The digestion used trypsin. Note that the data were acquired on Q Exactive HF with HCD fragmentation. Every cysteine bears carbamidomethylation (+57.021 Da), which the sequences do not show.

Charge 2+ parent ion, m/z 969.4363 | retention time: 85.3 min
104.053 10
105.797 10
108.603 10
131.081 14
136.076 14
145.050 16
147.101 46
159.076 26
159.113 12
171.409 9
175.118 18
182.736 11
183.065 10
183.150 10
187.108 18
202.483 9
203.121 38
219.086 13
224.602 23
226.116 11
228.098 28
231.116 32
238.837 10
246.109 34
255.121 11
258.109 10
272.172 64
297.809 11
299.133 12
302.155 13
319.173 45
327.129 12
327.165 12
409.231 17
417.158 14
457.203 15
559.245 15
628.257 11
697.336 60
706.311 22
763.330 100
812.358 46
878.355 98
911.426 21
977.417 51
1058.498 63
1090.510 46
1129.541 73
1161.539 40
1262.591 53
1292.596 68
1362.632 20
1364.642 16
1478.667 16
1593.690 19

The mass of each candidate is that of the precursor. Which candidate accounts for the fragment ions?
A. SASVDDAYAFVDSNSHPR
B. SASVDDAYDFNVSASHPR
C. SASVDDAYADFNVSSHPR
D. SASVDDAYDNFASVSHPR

The answer is A, SASVDDAYAFVDSNSHPR. Ion types: b and y; matched: 13 for A, 9 for B, 10 for C and 9 for D.

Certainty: 99%
Interpreted peaks: 131.081 [a2], 136.076 [Imm-Y], 159.076 [b2], 159.113 [int. SV-CO], 175.118 [y1], 187.108 [int. SV], 228.098 [b3-H2O], 246.109 [b3], 272.172 [y2], 327.165 [b4-H2O], 409.231 [y3], 417.158 [int. SVDD], 628.257 [b7-H2O], 697.336 [y6], 812.358 [y7], 911.426 [y8], 1058.498 [y9], 1129.541 [y10], 1292.596 [y11], 1478.667 [y13], 1593.690 [y14]